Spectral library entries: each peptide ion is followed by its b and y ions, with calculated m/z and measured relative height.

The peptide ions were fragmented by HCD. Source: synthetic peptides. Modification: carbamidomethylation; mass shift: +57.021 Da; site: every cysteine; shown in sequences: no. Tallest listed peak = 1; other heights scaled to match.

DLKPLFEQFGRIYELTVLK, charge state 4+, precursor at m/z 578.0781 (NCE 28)
669.893; 1.000 y11++ / 733.922; 0.830 y12++ / 596.358; 0.480 y10++ / 567.350; 0.450 b5+ / 694.398; 0.350 y17+++ /
714.419; 0.340 b6+ / 798.443; 0.320 y13++ / 843.461; 0.130 b7+ / 229.118; 0.110 b2+ / 422.234; 0.090 b7++ /
651.700; 0.090 y16+++ / 260.197; 0.080 y2+ / 573.397; 0.080 y5+ / 147.113; 0.070 y1+ / 460.313; 0.070 y4+ /
702.440; 0.060 y6+ / 971.520; 0.060 b8+ / 446.931; 0.050 y11+++ / 871.977; 0.050 y14++ / 868.954; 0.040 b14++ /
357.713; 0.030 b6++ / 359.265; 0.030 y3+ / 581.654; 0.030 y14+++ / 666.359; 0.030 b11++ / 722.901; 0.030 b12++ /
865.503; 0.030 y7+ / 977.046; 0.030 y16++ / 357.213; 0.020 b3+ / 489.617; 0.020 y12+++ / 804.433; 0.020 b13++ /
433.255; 0.010 y7++ / 454.266; 0.010 b4+ / 559.798; 0.010 b9++ / 928.519; 0.010 y15++

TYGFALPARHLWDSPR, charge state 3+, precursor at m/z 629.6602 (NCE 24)
811.931; 1.000 y14++ / 709.886; 0.270 y12++ / 617.826; 0.250 y10++ / 265.118; 0.160 b2+ / 674.368; 0.130 y11++ /
783.420; 0.100 y13++ / 322.140; 0.080 b3+ / 359.204; 0.070 y3+ / 469.208; 0.030 b4+ / 614.335; 0.030 b11++ /
660.310; 0.030 y5+ / 893.463; 0.030 y15++ / 653.329; 0.020 b6+ / 474.231; 0.010 y4+ / 540.245; 0.010 b5+ /
557.793; 0.010 b10++ / 764.888; 0.010 b13++

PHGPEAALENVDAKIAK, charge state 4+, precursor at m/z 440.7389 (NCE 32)
147.113; 1.000 y1+ / 589.273; 0.908 b6+ / 645.393; 0.831 y6+ / 235.119; 0.662 b2+ / 660.310; 0.539 b7+ /
858.504; 0.446 y8+ / 494.277; 0.415 y9++ / 550.819; 0.385 y10++ / 518.236; 0.369 b5+ / 292.140; 0.354 b3+ /
218.150; 0.323 y2+ / 295.140; 0.323 b6++ / 744.461; 0.323 y7+ / 530.366; 0.308 y5+ / 429.756; 0.246 y8++ /
259.622; 0.215 b5++ / 331.234; 0.200 y3+ / 265.687; 0.185 y5++ / 459.329; 0.169 y4+ / 586.338; 0.169 y11++ /
987.547; 0.154 y9+ / 372.734; 0.062 y7++ / 323.200; 0.046 y6++ / 330.659; 0.046 b7++

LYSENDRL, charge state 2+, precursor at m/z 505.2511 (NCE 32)
733.348; 1.000 y6+ / 896.411; 0.250 y7+ / 517.273; 0.100 y4+ / 646.315; 0.100 y5+ / 288.203; 0.090 y2+ /
277.155; 0.080 b2+ / 878.400; 0.050 b7+ / 132.102; 0.030 y1+ / 403.230; 0.010 y3+ / 439.704; 0.010 b7++

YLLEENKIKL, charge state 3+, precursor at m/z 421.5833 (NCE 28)
493.798; 1.000 y8++ / 873.504; 0.641 y7+ / 744.461; 0.435 y6+ / 550.340; 0.293 y9++ / 437.256; 0.272 y7++ /
277.155; 0.239 b2+ / 260.197; 0.228 y2+ / 615.419; 0.141 y5+ / 132.102; 0.109 y1+ / 986.588; 0.087 y8+ /
373.281; 0.065 y3+ / 308.213; 0.054 y5++ / 501.376; 0.054 y4+ / 372.734; 0.033 y6++ / 390.239; 0.011 b3+

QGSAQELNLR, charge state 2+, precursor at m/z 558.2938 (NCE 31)
644.373; 1.000 y5+ / 515.330; 0.610 y4+ / 772.431; 0.600 y6+ / 402.246; 0.420 y3+ / 930.500; 0.370 y8+ /
843.468; 0.280 y7+ / 987.522; 0.240 y9+ / 175.119; 0.190 y1+ / 344.156; 0.180 b4+ / 288.203; 0.160 y2+ /
186.087; 0.150 b2+ / 273.119; 0.080 b3+ / 386.719; 0.050 y6++ / 422.238; 0.030 y7++ / 472.215; 0.020 b5+

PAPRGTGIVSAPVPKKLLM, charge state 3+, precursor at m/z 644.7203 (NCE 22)
504.285; 1.000 b11++ / 925.590; 0.774 y8+ / 463.299; 0.762 y8++ / 468.767; 0.536 b10++ / 425.251; 0.452 b9++ /
729.469; 0.440 y6+ / 1007.563; 0.345 b11+ / 542.333; 0.298 y10++ / 602.346; 0.298 b13++ / 750.426; 0.202 b8+ /
835.509; 0.202 b17++ / 150.058; 0.190 y1+ / 498.817; 0.190 y9++ / 263.142; 0.155 y2+ / 552.812; 0.155 b12++ /
849.494; 0.143 b9+ / 375.716; 0.131 b8++ / 365.238; 0.107 y6++ / 1083.659; 0.107 y10+ / 169.097; 0.095 b2+ /
591.868; 0.095 y11++ / 892.051; 0.095 b18++ / 376.226; 0.060 y3+ / 778.967; 0.060 b16++ / 936.526; 0.060 b10+ /
882.532; 0.048 y17++ / 240.140; 0.036 b5++ / 1203.684; 0.036 b13+

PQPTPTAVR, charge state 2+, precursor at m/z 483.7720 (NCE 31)
741.425; 1.000 y7+ / 226.119; 0.350 b2+ / 543.325; 0.120 y5+ / 175.119; 0.030 y1+ / 272.166; 0.030 y5++ /
644.373; 0.030 y6+ / 371.216; 0.020 y7++ / 869.484; 0.010 y8+